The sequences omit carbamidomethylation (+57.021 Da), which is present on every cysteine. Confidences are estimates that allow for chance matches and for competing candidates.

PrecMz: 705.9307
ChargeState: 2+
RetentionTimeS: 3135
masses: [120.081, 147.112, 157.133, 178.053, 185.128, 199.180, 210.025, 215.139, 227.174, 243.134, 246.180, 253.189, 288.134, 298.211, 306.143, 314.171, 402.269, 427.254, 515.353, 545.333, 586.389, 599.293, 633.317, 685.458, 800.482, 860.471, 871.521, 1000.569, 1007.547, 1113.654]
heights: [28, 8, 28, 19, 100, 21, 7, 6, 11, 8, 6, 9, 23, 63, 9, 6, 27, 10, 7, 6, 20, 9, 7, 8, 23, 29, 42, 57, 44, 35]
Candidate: IALLEADVALGVVK
Posterior probability: 0.99
Modified residues: none
Calculated monoisotopic mass: 1409.8494 Da
Error: -1.8 ppm
Explained intensity: 72%
Bonds covered: 11 of 13
Measured neutral mass: 1409.847 Da
Stretches of unproven order: I1-A2, G11-V12
What each peak is:
147.112	y1
157.133	a2
185.128	b2
199.180	int. LL-28
215.139	int. LE-28
227.174	int. LL
243.134	int. LE
246.180	y2
298.211	b3
314.171	int. LEA
402.269	y4
427.254	int. ALLE
515.353	y5
586.389	y6
685.458	y7
800.482	y8
871.521	y9
1000.569	y10
1113.654	y11

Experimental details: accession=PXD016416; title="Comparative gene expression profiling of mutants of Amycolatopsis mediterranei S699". Organism(s): Amycolatopsis mediterranei S699. The sample: material: cells. The peptides result from digestion with trypsin. Acquisition was done on Q Exactive.